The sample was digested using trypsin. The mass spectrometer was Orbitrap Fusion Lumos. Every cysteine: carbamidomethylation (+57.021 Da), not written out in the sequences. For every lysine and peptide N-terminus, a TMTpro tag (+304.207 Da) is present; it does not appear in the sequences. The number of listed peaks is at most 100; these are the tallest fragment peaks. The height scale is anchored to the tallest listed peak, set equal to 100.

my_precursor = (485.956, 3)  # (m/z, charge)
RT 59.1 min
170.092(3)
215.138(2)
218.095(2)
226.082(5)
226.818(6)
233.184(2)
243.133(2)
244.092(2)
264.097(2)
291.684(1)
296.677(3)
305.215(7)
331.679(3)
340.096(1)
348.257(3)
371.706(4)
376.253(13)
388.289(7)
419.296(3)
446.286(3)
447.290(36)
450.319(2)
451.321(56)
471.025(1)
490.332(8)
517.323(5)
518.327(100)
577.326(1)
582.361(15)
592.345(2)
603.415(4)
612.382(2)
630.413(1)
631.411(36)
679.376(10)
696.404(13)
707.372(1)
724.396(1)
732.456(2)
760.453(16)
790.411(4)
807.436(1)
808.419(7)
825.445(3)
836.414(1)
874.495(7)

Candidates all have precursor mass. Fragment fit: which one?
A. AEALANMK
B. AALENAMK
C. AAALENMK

Option: C; peptide: AAALENMK.

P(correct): 0.99
Explained peaks: 215.138 [int(LE-CO)]; 226.082 [int(EN-H2O)]; 243.133 [int(LE)]; 244.092 [int(EN)]; 291.684 [y2++]; 305.215 [cleaved tag]; 348.257 [a1]; 376.253 [b1]; 419.296 [a2]; 447.290 [b2]; 451.321 [y1]; 490.332 [a3]; 518.327 [b3]; 582.361 [y2]; 603.415 [a4]; 631.411 [b4]; 679.376 [y3-NH3]; 696.404 [y3]; 732.456 [a5]; 760.453 [b5]; 807.436 [y4-H2O]; 808.419 [y4-NH3]; 825.445 [y4]; 874.495 [b6]